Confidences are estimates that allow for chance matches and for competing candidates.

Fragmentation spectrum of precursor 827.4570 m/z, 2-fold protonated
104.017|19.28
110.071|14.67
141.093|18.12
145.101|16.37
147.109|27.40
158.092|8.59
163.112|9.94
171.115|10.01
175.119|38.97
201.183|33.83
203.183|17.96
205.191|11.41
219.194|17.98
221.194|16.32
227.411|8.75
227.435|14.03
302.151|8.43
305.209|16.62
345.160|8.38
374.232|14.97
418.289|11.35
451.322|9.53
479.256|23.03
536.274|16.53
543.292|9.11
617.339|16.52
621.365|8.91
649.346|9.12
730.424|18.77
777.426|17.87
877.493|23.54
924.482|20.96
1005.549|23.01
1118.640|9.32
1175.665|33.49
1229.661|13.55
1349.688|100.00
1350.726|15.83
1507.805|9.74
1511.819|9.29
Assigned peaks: 175.119 = y1 | 617.339 = y6 | 730.424 = y7 | 877.493 = y8 | 1005.549 = y9 | 1118.640 = y10 | 1175.665 = y11 | 479.256 = b1 | 536.274 = b2 | 777.426 = b4 | 924.482 = b5 | 158.092 = y1-NH3 | 543.292 = y5-NH3 | 621.365 = a3
Candidate sequences:
* (+304.21)-C(+71.04)GLQFLGNIASR (0.90)
Molecular formula: C65[13C]7H120N21[15N]O20S
Calculated mass: 1652.8975 Da
Explained intensity: 37%
Bonds covered: 7 of 11
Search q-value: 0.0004
Order taken from the database: G7-S11

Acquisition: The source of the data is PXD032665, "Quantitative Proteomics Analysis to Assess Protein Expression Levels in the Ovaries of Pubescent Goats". The sample was obtained from Capra hircus. Conditions of this sample: strain: Anhui white goat; material: ovary; itraq mix: prepubertal and pubertal ovaries. Protease for the digest: trypsin. For these measurements the instrument was Q Exactive HF.